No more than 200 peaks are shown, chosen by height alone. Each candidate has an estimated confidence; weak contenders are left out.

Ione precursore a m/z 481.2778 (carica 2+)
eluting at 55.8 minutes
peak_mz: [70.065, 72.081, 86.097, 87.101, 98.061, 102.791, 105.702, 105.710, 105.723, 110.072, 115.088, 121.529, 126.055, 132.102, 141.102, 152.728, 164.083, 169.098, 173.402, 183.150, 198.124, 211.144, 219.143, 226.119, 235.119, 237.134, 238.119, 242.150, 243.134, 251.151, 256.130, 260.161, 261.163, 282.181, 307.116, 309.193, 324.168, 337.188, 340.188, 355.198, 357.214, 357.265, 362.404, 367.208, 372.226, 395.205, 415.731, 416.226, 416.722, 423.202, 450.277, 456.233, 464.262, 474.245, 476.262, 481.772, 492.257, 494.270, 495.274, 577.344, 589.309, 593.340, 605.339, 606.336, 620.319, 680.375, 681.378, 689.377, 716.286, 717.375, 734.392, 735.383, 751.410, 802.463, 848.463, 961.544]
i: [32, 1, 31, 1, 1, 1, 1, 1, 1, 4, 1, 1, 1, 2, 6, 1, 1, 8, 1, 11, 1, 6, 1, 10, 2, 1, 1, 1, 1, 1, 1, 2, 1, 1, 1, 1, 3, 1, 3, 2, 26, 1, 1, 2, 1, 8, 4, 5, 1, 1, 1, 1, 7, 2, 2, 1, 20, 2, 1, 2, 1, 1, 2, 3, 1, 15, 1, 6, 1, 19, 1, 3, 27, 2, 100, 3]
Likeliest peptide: LPASVHPQL (confident)
PTMs: none
Theoretical neutral mass: 960.5393 Da
Error: +1.9 ppm
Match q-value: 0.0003
Taxon: Homo sapiens
Residues whose order the peaks leave open: none
Marked peaks: 132.102 y(1), 260.161 y(2), 357.214 y(3), 494.270 y(4), 593.340 y(5), 680.375 y(6), 751.410 y(7), 848.463 y(8), 211.144 b(2), 282.181 b(3), 605.339 b(6), 415.731 b(8)(2+), 242.150 y(2)-18, 243.134 y(2)-17, 340.188 y(3)-17, 476.262 y(4)-18, 416.226 y(8)-17(2+), 450.277 b(5)-18, 183.150 a(2), 577.344 a(6), 961.544 parent, 141.102 internal PA-28, 169.098 internal PA, 198.124 internal PQ-28, 226.119 internal PQ, 235.119 internal HP, 237.134 internal VH, 238.119 internal PAS-18, 256.130 internal PAS, 324.168 internal SVH, 355.198 internal PASV, 395.205 internal ASVH, 492.257 internal PASVH, 589.309 internal PASVHP, 70.065 P immonium, 72.081 V immonium, 86.097 L/I immonium, 110.072 H immonium, 87.101 L/I immonium isotope, 261.163 y(2) isotope, 495.274 y(4) isotope, 681.378 y(6) isotope

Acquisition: Sample: Homo sapiens. Sample conditions: extract: MHC class I immunoprecipitated peptides. Enzyme field: none; sample not digested. Mass spectrometer used: orbitrap.